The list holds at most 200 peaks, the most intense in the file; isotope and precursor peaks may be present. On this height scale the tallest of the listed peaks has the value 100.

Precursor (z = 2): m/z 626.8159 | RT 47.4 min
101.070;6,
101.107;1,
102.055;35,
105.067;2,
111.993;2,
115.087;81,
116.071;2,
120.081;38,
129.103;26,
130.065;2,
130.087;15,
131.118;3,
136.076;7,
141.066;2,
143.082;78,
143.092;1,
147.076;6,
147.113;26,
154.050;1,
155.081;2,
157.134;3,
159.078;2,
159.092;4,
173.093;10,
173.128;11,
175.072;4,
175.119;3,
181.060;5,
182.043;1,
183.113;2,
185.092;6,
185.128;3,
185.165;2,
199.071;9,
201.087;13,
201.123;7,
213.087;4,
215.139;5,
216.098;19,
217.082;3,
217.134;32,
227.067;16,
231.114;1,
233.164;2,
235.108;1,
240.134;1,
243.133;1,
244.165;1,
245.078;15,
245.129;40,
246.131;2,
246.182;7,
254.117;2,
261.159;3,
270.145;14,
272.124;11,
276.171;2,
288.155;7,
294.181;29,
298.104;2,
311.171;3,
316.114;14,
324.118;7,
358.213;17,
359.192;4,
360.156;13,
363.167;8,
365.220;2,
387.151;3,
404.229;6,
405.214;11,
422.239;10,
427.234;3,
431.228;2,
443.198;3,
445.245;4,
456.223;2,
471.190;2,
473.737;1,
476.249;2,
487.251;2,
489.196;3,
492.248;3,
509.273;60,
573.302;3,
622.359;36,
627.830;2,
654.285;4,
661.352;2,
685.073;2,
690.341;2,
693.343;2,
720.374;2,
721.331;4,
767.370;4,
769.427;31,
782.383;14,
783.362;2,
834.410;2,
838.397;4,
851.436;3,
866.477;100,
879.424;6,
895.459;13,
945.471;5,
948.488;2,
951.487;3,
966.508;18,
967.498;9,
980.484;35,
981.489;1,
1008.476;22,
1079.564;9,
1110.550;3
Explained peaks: 147.113 = y1 +K, 294.181 = y2 +F, 422.239 = y3 +Q, 509.273 = y4 +S, 622.359 = y5 +I, 769.427 = y6 +F, 866.477 = y7 +P, 1110.550 = y9 +ED, 143.082 = b2 +AA, 272.124 = b3 +E, 387.151 = b4 +D, 129.103 = y1-H2O, 130.087 = y1-NH3, 276.171 = y2-H2O, 404.229 = y3-H2O, 405.214 = y3-NH3, 492.248 = y4-NH3, 254.117 = b3-H2O, 115.087 = a2, 173.093 = int(AE-CO), 173.128 = int(IS-CO), 183.113 = int(IS-H2O), 185.092 = int(DP-CO), 201.087 = int(AE), 201.123 = int(IS), 213.087 = int(DP), 216.098 = int(SQ), 217.082 = int(ED-CO), 217.134 = int(PF-CO), 227.067 = int(ED-H2O), 233.164 = int(FI-CO), 245.078 = int(ED), 245.129 = int(PF), 261.159 = int(FI), 298.104 = int(AED-H2O), 316.114 = int(AED), 358.213 = int(PFI), 360.156 = int(DPF), 363.167 = int(SQF), 445.245 = int(PFIS), 476.249 = int(FISQ), 489.196 = int(EDPF), 573.302 = int(PFISQ), 720.374 = int(PFISQF), 101.070 = imm(Q), 101.107 = imm(K), 102.055 = imm(E), 120.081 = imm(F), 246.131 = int(PF) 13C
Peptide matches:
* AAEDPFISQFK, very high
Mods: none
Molecular formula: C58H85N13O18
Share of listed intensity explained: 74%
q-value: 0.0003
Observed mass: 1251.617 Da

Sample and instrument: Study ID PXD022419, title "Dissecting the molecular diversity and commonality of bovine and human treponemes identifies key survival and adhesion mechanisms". Conditions of this sample: organism: Treponema pedis; material: cell pellet. Proteolytic enzyme: trypsin. MS used: Q Exactive.